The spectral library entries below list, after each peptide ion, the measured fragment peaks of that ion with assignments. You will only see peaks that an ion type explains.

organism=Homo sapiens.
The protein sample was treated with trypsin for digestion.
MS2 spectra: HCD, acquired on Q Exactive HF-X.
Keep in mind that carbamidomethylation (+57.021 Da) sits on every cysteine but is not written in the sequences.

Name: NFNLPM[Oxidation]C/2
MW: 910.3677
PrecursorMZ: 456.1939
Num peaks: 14
120.08 79 imm. F
133.04 29 imm. C(cam)
179.05 83 y1
234.12 65 a2
245.10 70 b2-NH3
262.09 11 y2-CH4SO
262.12 72 b2
326.08 27 y2
359.14 53 b3-NH3
376.16 44 b3
423.14 100 y3
472.22 11 b4-NH3
489.25 19 b4
586.30 8 b5
Conf.: 98%

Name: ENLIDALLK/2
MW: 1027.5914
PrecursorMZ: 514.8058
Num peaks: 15
129.10 25 y1-H2O
130.09 18 y1-NH3
147.11 39 y1
216.10 8 a2
226.08 41 b2-H2O
244.09 37 b2
260.20 45 y2
339.17 25 b3-H2O
342.20 7 int. LID
373.28 12 y3
413.24 33 int. LIDA
444.32 26 y4
559.35 100 y5
672.43 67 y6
785.52 22 y7
Conf.: 99%